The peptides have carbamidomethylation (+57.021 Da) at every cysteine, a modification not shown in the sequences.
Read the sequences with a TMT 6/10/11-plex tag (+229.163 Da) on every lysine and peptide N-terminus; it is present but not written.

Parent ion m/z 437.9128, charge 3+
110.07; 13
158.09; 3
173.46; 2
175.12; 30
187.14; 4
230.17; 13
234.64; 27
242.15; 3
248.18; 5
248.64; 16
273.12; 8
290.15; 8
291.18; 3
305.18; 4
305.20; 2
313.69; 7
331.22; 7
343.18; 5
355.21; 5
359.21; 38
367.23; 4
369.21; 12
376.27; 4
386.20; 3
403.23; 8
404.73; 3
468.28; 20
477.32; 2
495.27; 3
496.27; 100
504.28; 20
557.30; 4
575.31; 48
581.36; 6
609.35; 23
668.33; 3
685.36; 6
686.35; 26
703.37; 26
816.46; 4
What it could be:
1) EHLQATIDR - 99%
PTMs: only the fixed ones
Chemical formula: C53[13C]4H95N16[15N]O18
Monoisotopic mass: 1310.7146 Da
Mass error: +1.5 ppm
Protein match: Uncharacterized protein (CTHT_0016770, G0S2C7)
Residues: 424-432
Species: Chaetomium thermophilum
Ions assigned:
mz,ion
496.27,b2
575.31,y5
359.21,b1
175.12,y1
686.35,y6-17
703.37,y6
609.35,b3
468.28,a2
504.28,y4
248.64,b2(2+)
110.07,immonium H
230.17,whole tag
369.21,b4(2+)
273.12,y2-17
403.23,y3
290.15,y2
331.22,a1
581.36,a3
685.36,y6-18
343.18,y6-18(2+)
816.46,y7
305.18,b3(2+)
557.30,y5-18
158.09,y1-17
404.73,b5(2+)
242.15,LQ internal
386.20,y3-17

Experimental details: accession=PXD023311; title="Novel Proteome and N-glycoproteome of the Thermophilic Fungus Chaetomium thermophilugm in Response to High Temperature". Biological source: Thermochaetoides thermophila. Digested with trypsin. Setup: Q Exactive Plus, HCD.